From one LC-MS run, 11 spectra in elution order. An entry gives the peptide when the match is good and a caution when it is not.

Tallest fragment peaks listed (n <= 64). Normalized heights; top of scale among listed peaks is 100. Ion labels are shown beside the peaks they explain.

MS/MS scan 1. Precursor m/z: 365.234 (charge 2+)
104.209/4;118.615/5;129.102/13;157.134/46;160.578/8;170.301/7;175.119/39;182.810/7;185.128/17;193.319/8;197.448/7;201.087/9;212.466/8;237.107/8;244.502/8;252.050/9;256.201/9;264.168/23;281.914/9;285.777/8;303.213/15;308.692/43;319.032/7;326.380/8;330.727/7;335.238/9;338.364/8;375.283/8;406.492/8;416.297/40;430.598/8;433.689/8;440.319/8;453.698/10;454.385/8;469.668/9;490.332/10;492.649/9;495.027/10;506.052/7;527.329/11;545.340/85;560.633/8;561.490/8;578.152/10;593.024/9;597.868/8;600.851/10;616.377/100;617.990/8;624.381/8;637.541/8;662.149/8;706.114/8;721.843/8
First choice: none found

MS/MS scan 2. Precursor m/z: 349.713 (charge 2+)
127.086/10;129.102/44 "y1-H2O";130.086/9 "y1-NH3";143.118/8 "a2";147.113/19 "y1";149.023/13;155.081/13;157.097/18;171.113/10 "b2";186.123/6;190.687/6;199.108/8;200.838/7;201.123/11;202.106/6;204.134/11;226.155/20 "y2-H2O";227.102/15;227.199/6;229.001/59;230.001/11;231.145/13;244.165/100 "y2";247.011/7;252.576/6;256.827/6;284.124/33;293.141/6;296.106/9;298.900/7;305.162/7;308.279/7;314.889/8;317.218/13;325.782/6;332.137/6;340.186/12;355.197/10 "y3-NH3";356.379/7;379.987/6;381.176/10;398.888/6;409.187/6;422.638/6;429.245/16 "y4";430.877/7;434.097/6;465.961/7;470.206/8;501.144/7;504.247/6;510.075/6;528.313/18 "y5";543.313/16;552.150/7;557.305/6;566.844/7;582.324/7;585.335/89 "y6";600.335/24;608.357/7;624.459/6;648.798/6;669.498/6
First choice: IGVGQPK, probability 85%
Modified residues: none; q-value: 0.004; Organism: Chlamydomonas reinhardtii

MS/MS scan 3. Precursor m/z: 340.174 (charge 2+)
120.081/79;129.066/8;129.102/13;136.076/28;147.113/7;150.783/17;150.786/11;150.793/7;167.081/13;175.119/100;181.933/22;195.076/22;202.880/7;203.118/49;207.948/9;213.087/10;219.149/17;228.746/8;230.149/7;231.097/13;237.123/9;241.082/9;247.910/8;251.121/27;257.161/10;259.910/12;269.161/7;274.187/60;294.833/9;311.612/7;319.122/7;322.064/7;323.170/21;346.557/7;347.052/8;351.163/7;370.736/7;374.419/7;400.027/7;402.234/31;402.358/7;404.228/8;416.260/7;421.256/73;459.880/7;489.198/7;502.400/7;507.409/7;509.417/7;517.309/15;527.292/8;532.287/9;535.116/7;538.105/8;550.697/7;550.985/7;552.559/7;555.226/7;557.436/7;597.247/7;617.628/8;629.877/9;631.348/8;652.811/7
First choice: unassigned

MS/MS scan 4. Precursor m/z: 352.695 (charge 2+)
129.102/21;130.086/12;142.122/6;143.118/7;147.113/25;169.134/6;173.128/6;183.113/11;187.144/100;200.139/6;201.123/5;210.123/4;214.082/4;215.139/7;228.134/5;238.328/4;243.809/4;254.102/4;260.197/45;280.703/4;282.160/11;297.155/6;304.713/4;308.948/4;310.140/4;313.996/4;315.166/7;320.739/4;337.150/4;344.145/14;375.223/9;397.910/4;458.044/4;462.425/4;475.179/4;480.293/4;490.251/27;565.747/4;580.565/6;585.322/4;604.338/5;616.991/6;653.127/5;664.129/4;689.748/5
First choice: no peptide assigned

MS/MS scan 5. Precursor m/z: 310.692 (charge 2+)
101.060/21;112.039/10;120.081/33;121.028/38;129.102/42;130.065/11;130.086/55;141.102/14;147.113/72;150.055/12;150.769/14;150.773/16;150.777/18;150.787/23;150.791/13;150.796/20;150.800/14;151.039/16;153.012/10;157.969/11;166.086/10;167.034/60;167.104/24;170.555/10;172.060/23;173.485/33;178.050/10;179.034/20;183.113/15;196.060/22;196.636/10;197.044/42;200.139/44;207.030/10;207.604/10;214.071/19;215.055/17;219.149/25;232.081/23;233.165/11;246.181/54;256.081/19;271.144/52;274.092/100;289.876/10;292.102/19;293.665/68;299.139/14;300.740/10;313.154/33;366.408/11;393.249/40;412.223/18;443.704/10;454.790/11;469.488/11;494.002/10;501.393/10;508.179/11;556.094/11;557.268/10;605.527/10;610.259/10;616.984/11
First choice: no reliable match

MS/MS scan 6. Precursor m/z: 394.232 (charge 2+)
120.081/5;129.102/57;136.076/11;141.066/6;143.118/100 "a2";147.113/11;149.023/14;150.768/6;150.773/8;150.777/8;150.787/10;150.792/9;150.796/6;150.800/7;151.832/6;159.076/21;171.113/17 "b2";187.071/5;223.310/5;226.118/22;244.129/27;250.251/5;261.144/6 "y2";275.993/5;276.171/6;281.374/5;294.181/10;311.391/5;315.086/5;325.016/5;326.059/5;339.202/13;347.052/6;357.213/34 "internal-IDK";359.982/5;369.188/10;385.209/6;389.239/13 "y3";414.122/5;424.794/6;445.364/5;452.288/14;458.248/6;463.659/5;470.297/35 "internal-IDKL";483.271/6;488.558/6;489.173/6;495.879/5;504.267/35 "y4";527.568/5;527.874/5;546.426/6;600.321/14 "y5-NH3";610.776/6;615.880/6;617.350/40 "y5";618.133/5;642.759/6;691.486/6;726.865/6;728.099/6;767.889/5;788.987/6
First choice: AVIDKLE, probability 55%

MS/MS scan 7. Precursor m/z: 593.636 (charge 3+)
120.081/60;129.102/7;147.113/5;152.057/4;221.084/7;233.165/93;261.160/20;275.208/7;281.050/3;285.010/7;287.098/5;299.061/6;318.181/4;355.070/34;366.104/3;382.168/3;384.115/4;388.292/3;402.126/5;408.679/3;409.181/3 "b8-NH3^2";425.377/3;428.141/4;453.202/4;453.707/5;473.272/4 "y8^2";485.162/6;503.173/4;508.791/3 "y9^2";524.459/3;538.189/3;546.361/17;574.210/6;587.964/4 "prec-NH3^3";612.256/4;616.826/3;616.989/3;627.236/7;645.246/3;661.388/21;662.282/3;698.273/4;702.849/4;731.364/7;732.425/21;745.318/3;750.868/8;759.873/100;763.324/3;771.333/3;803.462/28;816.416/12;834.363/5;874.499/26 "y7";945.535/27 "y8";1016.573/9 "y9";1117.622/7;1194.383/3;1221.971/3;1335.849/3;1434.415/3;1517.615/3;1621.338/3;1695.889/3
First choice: GAAERDYAATQSNLRR, probability 30%

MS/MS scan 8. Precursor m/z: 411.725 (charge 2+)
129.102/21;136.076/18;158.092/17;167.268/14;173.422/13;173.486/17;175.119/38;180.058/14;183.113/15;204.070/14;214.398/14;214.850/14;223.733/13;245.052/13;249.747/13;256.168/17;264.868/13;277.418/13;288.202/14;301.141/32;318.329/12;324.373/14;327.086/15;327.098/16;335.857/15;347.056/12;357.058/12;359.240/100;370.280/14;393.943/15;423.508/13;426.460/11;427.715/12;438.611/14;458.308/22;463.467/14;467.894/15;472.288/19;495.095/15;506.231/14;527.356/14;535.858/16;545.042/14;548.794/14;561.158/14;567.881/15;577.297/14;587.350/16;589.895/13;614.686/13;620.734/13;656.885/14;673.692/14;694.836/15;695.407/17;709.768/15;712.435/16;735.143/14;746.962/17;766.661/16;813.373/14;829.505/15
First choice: not identified

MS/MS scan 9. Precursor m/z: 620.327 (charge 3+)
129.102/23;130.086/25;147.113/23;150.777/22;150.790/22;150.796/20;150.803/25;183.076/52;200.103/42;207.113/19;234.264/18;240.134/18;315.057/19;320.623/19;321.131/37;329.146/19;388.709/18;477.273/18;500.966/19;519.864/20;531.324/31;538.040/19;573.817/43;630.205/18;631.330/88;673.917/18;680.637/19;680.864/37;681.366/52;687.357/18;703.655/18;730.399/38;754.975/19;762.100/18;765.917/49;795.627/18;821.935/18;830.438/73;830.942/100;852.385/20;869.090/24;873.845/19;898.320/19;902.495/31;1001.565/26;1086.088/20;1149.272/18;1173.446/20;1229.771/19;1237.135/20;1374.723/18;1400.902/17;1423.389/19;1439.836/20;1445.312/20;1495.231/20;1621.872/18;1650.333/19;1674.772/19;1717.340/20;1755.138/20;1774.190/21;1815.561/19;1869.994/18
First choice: none found

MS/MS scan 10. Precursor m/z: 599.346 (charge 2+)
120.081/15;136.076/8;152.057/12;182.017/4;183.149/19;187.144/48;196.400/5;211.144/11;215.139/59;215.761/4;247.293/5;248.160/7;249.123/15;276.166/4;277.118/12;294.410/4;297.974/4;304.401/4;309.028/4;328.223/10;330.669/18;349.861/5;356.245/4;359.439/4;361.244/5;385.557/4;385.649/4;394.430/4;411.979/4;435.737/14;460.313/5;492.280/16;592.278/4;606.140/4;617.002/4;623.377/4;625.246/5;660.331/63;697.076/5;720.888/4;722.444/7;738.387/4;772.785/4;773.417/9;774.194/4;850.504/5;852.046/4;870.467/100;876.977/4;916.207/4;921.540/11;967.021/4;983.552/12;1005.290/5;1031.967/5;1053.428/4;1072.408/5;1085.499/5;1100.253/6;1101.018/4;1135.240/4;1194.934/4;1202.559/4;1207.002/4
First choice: unassigned

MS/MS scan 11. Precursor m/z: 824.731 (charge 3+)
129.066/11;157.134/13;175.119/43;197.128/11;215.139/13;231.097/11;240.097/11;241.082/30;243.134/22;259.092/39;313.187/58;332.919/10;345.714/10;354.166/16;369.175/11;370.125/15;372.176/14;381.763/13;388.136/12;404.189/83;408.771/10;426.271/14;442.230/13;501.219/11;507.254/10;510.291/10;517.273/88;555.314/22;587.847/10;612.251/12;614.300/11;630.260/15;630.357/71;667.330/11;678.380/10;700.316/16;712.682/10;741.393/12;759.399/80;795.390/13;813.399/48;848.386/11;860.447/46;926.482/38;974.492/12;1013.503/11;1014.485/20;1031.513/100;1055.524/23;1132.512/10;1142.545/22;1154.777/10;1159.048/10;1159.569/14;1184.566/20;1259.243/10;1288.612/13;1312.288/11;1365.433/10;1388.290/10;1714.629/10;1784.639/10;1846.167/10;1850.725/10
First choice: no confident match

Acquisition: Derived from Chlamydomonas reinhardtii. Recorded for this sample: material: soluble secretome of mating gametes; extract: SDS-PAGE gel slice, tryptic digest. Digest: trypsin. Acquisition was done on Orbitrap Fusion.